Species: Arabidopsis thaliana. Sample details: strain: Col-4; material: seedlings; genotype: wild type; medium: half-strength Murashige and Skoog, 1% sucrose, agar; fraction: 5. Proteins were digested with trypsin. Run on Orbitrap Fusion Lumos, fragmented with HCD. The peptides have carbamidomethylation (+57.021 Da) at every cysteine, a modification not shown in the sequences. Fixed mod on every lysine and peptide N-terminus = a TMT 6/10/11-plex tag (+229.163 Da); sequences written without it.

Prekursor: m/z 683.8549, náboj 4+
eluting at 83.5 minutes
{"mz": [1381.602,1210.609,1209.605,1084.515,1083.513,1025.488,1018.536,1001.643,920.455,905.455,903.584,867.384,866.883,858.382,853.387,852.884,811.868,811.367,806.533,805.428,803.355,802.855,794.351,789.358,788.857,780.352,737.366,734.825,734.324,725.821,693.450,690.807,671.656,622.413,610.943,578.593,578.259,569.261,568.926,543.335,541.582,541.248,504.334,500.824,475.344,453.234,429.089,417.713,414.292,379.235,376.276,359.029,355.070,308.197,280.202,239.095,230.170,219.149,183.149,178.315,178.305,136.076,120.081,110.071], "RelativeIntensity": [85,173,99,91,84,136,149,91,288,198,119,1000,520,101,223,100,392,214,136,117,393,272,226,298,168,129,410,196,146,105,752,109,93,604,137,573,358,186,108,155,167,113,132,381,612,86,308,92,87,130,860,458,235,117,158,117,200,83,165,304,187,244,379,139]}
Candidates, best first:
#1 AIEFDDYCHSHQPPIAFVK (99%)
Modifications: only the fixed ones | Formula: C120[13C]8H188N28[15N]2O34S | Mass error: +2.6 ppm | Matched intensity: 59% | Cleavages seen: 15 of 18 | Observed mass: 2731.390 Da | Residues the ladder does not order: A1-I2, F4-D5, C8-H9
Annotation:
| m/z | ion |
|---|---|
| 110.071 | Imm-H |
| 120.081 | Imm-F |
| 136.076 | Imm-Y |
| 230.170 | cleaved tag |
| 308.197 | PPI internal |
| 376.276 | y1+ |
| 379.235 | PPIA internal |
| 414.292 | b2+ |
| 475.344 | y2+ |
| 500.824 | y7++ |
| 543.335 | b3+ |
| 578.259 | b12+++ |
| 578.593 | b12+++ 13C |
| 622.413 | y3+ |
| 690.807 | b9++ |
| 693.450 | y4+ |
| 734.324 | b10++ |
| 734.825 | b10++ 13C |
| 802.855 | b11++ |
| 803.355 | b11++ 13C |
| 805.428 | b5+ |
| 806.533 | y5+ |
| 866.883 | b12++ |
| 867.384 | b12++ 13C |
| 903.584 | y6+ |
| 920.455 | b6+ |
| 1083.513 | b7+ |
| 1084.515 | b7+ 13C |